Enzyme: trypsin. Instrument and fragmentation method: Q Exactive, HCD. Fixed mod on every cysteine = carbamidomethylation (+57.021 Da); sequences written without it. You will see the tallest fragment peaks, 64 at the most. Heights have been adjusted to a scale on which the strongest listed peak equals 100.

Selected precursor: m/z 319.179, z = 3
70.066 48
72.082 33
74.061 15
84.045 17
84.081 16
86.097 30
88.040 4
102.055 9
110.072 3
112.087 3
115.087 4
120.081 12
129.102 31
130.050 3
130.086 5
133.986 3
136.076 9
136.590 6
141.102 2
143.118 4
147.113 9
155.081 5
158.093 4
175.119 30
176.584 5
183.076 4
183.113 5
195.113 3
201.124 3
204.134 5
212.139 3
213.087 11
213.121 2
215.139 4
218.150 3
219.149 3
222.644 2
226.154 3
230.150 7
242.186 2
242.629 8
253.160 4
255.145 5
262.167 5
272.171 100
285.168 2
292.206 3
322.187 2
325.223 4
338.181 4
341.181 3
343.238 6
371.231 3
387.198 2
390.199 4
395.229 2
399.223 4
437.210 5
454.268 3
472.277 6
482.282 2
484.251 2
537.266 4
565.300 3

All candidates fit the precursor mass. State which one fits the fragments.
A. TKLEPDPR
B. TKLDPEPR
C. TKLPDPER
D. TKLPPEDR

Final answer: A, TKLEPDPR. b and y ions matched to peaks: 10 for A, 5 for B, 3 for C and 3 for D.

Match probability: 99%
Peak assignments: imm P 70.066; a(1) 74.061; imm E-H2O 84.045; imm K-NH3 84.081; imm L/I 86.097; imm D 88.040; imm E 102.055; imm R-NH3 112.087; y(2)++ 136.590; y(1)-NH3 158.093; y(1) 175.119; b(2)-H2O 212.139; int PD 213.087; b(2)-NH3 213.121; b(2) 230.150; int KL 242.186; y(4)++ 242.629; y(2)-NH3 255.145; y(2) 272.171; b(5)++ 285.168; b(3)-H2O 325.223; b(3) 343.238; int KLE 371.231; y(3) 387.198; b(4)-H2O 454.268; b(4) 472.277; y(4) 484.251